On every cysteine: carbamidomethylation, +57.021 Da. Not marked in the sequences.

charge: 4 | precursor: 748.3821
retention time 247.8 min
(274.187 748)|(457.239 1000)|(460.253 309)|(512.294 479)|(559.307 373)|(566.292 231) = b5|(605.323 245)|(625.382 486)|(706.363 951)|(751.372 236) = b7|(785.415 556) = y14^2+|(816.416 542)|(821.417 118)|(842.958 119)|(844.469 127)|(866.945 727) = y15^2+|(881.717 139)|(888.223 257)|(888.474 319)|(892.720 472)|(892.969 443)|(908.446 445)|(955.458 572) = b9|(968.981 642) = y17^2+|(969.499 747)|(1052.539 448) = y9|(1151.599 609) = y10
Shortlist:
1. DSHLIGQFGVGFYSAFIVADKVDVYSR [probable]
PTMs: none | Formula: C139H204N34O40 | Calculated monoisotopic mass: 2989.4974 Da | Precursor mass error: +0.6 ppm | Bonds covered: 8 of 26 | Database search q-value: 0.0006 | Protein: Chaperone protein HtpG (htpG, Q88FB9) | Organism: Pseudomonas putida | Measured neutral mass: 2989.499 Da | Residues whose order the peaks leave open: D1-I5, G6-Q7, F8-G9, G11-F12, S14-I17, A19-R27

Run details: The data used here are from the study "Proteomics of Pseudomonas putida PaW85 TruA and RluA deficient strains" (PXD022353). Species of origin: Pseudomonas putida KT2440. The sample: strain: PaW85 (KT2440 isogenic); material: whole cells; genotype: rluA deletion; medium: M9 glucose + casamino acids; time: mid-log phase. Peptides were produced with trypsin as the protease. Tandem mass spectra were obtained on LTQ Orbitrap XL.